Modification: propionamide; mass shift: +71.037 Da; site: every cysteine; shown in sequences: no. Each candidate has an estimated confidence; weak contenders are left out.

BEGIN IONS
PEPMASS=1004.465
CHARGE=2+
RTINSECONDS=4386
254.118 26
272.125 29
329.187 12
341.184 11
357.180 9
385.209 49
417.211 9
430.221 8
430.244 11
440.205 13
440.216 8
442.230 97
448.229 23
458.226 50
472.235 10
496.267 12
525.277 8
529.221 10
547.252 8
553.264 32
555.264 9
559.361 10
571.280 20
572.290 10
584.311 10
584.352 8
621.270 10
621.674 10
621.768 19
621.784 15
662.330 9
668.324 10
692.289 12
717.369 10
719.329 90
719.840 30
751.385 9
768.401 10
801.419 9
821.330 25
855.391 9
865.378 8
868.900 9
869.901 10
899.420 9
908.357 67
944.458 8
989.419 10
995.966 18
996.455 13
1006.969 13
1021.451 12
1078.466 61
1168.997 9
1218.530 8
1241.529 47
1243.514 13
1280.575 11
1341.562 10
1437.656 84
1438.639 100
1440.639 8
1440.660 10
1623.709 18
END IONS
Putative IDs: {"(ac)-ATGLGEPVYGLSEDEGESR": "confident, 99%"}
Chemical formula: C84H130N22O35; Protein: E3 ubiquitin-protein ligase NEDD4-like (NEDD4L, Q96PU5); Residues: 2-20; Taxon: Homo sapiens; Measured neutral mass: 2006.915 Da
Peak labels: 692.289 (y6), 821.330 (y7), 908.357 (y8), 1021.451 (y9), 1078.466 (y10), 1241.529 (y11), 621.270 (y11++), 1437.656 (y13), 719.329 (y13++), 1623.709 (y15), 868.900 (y16++), 272.125 (b3), 385.209 (b4), 442.230 (b5), 571.280 (b6), 668.324 (b7), 254.118 (b3-H2O), 553.264 (b6-H2O), 995.966 (prec-NH3++), 357.180 (int. GLGE), 417.211 (int. PVYG)

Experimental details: Species sampled: Homo sapiens. Pathological Tau was isolated from post-mortem brains of people with different tauopathies (Alzheimer disease, familial AD, chronic traumatic encephalopathy, corticobasal degeneration, Pick's disease, progressive supranuclear palsy, dementia with Lewy bodies) and healthy controls to map disease-specific post-translational modifications. This subset holds data-dependent acquisition runs of sarkosyl-insoluble Tau fractions from Alzheimer disease and chronic traumatic encephalopathy cases. Sample conditions: material: cerebral cortex; clinical group: Alzheimer disease; extract: sarkosyl-insoluble fraction. The digest was prepared with trypsin. Instrument: timsTOF Pro.